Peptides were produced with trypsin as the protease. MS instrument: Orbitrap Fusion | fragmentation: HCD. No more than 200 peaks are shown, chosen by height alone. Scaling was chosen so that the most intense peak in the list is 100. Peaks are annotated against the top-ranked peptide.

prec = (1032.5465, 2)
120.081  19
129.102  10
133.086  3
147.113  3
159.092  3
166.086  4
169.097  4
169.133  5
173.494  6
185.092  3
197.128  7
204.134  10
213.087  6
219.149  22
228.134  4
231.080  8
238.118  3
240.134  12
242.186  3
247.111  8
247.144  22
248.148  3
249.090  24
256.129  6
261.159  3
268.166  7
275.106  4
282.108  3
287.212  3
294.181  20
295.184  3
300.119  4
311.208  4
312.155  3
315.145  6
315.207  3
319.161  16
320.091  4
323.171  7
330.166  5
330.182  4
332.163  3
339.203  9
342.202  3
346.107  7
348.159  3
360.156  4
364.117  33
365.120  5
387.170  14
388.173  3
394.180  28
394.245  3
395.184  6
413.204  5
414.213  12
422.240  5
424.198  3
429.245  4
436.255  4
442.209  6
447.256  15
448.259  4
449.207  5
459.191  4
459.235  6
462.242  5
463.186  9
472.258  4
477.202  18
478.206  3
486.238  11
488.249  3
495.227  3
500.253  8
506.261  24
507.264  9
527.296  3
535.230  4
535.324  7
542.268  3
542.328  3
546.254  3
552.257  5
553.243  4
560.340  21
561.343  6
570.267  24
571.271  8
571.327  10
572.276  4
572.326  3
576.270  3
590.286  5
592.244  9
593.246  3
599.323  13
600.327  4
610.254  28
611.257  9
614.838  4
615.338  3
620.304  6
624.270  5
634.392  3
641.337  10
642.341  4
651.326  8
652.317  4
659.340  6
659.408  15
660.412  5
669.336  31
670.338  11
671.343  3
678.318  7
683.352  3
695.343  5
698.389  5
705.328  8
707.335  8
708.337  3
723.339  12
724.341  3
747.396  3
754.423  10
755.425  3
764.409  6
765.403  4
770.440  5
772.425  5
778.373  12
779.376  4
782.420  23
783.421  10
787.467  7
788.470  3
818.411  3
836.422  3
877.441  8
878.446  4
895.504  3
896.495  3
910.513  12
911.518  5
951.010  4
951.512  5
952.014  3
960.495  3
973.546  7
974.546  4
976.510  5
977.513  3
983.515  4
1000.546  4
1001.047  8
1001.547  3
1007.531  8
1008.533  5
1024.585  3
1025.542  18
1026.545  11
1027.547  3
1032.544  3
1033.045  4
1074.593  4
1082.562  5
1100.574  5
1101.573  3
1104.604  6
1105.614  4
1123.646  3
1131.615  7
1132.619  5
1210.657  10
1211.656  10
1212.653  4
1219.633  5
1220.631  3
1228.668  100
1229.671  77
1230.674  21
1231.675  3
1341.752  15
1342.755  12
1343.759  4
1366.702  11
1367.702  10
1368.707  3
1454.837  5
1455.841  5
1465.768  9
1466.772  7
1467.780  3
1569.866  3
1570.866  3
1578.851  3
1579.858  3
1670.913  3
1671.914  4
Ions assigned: -
Top candidate: no reliable match
Observed mass: 2063.078 Da